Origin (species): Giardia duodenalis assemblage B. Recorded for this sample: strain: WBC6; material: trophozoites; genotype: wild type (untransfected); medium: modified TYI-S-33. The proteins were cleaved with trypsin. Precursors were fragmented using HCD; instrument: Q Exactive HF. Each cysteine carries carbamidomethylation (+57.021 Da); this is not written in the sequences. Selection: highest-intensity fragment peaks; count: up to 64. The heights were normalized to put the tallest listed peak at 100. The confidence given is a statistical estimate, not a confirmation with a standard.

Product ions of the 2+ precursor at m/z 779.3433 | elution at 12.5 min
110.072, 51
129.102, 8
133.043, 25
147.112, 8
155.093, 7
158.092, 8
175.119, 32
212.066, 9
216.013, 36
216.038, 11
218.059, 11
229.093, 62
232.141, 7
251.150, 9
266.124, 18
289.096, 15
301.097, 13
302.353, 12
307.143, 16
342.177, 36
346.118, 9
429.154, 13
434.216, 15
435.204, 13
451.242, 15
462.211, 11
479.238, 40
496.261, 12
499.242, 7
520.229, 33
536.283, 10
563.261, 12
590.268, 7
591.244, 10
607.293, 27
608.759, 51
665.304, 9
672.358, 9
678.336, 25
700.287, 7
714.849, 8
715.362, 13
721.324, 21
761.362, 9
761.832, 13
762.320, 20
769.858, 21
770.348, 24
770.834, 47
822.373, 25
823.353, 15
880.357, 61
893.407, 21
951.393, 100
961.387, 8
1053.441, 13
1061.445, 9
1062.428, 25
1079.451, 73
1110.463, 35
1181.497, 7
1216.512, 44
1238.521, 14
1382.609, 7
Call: NNLHQAGSTDQCGR
Confidence in the match: almost certain, 99%
Modifications: only the fixed ones; Chemical formula: C59H96N24O24S; Calculated monoisotopic mass: 1556.6750 Da; Precursor error: -1.9 ppm; Matched intensity: 64%; Bond coverage: 8 of 13; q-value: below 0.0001; Measured neutral mass: 1556.672 Da; Residues whose order the peaks leave open: G7-D10, Q11-C12
Ion assignments: 175.119 [y1 +R], 232.141 [y2 +G], 520.229 [y4 +QC], 880.357 [y8], 951.393 [y9 +A], 1079.451 [y10 +Q], 1216.512 [y11 +H], 608.759 [y11(2+)], 665.304 [y12(2+) +L], 229.093 [b2 +NN], 342.177 [b3 +L], 479.238 [b4 +H], 607.293 [b5 +Q], 678.336 [b6 +A], 158.092 [y1-NH3], 1061.445 [y10-H2O], 1062.428 [y10-NH3], 212.066 [b2-NH3], 462.211 [b4-NH3], 590.268 [b5-NH3], 451.242 [a4], 770.834 [prec-NH3(2+)], 218.059 [int CG], 251.150 [int LH], 266.124 [int HQ], 289.096 [int QC], 346.118 [int QCG], 110.072 [imm(H)], 133.043 [imm(C(cam))]
Further peaks fit a co-eluting peptide: GTCGAGCATGTGAGACK [z=2] - 147.112 [y1], 307.143 [y2], 435.204 [y4], 563.261 [y6], 721.324 [y8], 822.373 [y9], 1053.441 [y11], 1110.463 [y12], 1181.497 [y13], 1238.521 [y14]